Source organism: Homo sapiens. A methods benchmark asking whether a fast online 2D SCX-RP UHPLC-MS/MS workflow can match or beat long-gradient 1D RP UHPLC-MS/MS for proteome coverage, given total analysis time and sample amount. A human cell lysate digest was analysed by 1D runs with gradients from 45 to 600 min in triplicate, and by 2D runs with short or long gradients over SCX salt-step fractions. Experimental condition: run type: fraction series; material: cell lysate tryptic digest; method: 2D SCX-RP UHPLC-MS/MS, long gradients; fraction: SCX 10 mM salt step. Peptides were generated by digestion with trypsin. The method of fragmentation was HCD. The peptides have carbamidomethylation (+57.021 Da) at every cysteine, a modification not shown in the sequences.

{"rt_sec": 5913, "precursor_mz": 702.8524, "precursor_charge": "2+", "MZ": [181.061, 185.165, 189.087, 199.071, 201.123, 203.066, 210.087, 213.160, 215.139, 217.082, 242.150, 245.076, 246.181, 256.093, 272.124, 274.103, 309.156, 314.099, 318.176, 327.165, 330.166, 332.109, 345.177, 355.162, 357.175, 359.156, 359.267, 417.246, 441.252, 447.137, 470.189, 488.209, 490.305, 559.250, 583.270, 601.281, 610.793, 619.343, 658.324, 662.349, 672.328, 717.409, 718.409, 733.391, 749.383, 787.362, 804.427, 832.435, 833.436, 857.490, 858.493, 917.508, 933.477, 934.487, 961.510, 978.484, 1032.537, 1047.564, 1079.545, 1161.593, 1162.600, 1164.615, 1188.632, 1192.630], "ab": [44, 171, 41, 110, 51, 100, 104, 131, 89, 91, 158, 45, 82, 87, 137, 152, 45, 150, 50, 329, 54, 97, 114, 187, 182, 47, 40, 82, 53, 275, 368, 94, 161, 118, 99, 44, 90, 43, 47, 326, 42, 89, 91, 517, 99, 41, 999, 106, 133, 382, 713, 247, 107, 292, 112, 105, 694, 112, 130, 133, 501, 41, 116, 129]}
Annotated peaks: internal LV-CO 185.165 | a2+ 189.087 | b2-H2O+ 199.071 | internal LV 213.160 | b2+ 217.082 | y2+ 246.181 | b3-H2O+ 256.093 | internal GVD 272.124 | b3+ 274.103 | b4-H2O+ 355.162 | internal SGVD 359.156 | y3+ 359.267 | b5-H2O+ 470.189 | y4+ 490.305 | b6-H2O+ 583.270 | b6+ 601.281 | y6+ 662.349 | y7+ 733.391 | y8+ 804.427 | y9+ 917.508 | y10+ 1032.537 | y12+ 1188.632
Sequence: ESGVDIAAGN(+0.98)MLVK, 99%
Elemental formula: C59H101N15O22S; Share of listed intensity explained: 46%; Backbone bonds with an ion: 10 of 13; Protein match: Trifunctional purine biosynthetic protein adenosine-3 (GART, P22102); Residues: 439-452; Taxon: Homo sapiens; Measured neutral mass: 1403.690 Da
Probably co-isolated: LQDLTDVQIMAR, charge 2, m/z 701.87; its peaks: b2+ 242.150 | b3+ 357.175 | y6+ 717.409 | y7+ 832.435 | y8+ 933.477 | y10+ 1161.593